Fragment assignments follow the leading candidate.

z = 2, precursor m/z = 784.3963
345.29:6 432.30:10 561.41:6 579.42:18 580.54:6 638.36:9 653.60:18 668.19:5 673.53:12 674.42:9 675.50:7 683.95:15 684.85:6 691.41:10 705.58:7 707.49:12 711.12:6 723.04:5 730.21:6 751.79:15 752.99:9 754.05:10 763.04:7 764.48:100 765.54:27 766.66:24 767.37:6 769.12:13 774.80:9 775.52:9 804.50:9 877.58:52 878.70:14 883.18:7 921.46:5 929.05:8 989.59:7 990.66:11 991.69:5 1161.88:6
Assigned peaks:
mz,ion
345.29,y3+
432.30,y4+
579.42,y5+
707.49,y6+
764.48,y7+
877.58,y8+
990.66,y9+
653.60,y13++
711.12,y14++
691.41,b7+
804.50,b8+
989.59,b10+
775.52,parent-H2O++
580.54,y5+ 13C
765.54,y7+ 13C
878.70,y8+ 13C
991.69,y9+ 13C
What it could be: {"FDGSGNLLGQFSAVR": "almost certain"}
PTMs: none
Chemical formula: C69H106N20O22
Monoisotopic mass: 1566.7791 Da
Error: -0.6 ppm
Share of listed intensity explained: 61%
Neutral mass: 1566.778 Da

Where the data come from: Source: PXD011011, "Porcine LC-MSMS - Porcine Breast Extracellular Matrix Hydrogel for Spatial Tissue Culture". The biological material was derived from Sus scrofa domesticus. Sample conditions: material: decellularized breast fatty tissue extracellular matrix. The digestion used trypsin. The mass spectrometer was LTQ Orbitrap Elite. Fragment tolerance: 0.5 m/z.